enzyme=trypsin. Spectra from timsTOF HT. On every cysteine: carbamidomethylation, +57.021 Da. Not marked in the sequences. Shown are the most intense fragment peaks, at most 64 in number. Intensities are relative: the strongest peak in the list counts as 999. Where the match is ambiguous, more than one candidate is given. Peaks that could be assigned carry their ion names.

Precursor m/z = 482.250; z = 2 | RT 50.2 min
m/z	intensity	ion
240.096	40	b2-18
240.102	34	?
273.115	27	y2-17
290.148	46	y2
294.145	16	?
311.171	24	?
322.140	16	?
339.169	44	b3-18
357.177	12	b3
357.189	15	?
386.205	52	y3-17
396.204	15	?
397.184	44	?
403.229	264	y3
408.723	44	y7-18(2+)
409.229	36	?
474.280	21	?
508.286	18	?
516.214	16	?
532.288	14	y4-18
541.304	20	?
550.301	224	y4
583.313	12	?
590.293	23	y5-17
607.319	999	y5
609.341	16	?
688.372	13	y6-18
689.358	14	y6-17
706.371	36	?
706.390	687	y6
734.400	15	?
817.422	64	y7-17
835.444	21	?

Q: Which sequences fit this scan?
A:
1. EQVGFLDR (99%)

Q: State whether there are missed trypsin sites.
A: Missed cleavages: none.